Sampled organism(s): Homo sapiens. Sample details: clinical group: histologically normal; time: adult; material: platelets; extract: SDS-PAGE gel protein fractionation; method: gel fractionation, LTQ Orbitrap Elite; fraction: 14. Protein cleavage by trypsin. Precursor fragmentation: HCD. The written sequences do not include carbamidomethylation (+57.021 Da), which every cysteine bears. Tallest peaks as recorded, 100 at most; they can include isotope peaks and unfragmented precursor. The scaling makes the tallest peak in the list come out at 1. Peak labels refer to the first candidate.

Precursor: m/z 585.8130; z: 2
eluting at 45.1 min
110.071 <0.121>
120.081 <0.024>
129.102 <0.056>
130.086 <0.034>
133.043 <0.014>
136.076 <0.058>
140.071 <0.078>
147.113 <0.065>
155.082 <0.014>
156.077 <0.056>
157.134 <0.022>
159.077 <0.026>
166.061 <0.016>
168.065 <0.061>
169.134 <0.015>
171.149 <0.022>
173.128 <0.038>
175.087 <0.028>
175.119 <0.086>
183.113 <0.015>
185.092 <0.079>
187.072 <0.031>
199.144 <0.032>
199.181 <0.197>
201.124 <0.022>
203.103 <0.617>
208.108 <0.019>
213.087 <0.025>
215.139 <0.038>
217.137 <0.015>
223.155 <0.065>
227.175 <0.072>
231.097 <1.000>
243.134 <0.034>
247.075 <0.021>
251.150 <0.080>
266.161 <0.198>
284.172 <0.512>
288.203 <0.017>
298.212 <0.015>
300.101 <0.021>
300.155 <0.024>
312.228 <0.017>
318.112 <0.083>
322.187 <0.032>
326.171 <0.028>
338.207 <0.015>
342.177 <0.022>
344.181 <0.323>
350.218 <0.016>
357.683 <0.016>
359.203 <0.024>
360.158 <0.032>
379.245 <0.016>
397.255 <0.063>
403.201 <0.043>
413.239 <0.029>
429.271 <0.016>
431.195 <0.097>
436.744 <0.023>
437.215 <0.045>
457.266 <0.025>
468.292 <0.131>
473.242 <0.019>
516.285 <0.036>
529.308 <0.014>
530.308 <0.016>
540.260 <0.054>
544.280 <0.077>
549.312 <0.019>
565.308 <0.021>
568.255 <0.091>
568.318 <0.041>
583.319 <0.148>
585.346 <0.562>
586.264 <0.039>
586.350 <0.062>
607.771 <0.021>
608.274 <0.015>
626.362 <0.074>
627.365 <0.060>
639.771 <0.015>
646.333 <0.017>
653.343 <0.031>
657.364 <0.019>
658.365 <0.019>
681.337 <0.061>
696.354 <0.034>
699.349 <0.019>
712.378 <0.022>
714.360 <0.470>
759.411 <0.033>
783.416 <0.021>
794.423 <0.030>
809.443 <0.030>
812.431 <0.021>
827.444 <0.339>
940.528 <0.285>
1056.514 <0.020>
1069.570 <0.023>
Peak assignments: 147.113 y1, 284.172 y2, 397.255 y3, 468.292 y4, 583.319 y5, 714.360 y6, 357.683 y6++, 827.444 y7, 940.528 y8, 1069.570 y9, 231.097 b2, 344.181 b3, 457.266 b4, 129.102 y1-H2O, 130.086 y1-NH3, 266.161 y2-H2O, 379.245 y3-H2O, 565.308 y5-H2O, 696.354 y6-H2O, 213.087 b2-H2O, 326.171 b3-H2O, 203.103 a2, 429.271 a4, 159.077 internal DA-CO, 187.072 internal DA, 199.181 internal LI-CO, 215.139 internal EL-CO, 223.155 internal IH-CO, 227.175 internal LI, 243.134 internal EL, 247.075 internal MD, 251.150 internal IH, 300.155 internal DAI, 318.112 internal MDA, 322.187 internal AIH, 360.158 internal IMD, 431.195 internal IMDA, 437.215 internal DAIH, 473.242 internal LIMD, 110.071 Imm-H
Candidate peptides:
- TELIMDAIHK (prob. 99%)
Chemical formula: C51H87N13O16S
Theoretical neutral mass: 1169.6114 Da
Precursor error: +0.0 ppm
Protein's organism: Homo sapiens
Measured neutral mass: 1169.611 Da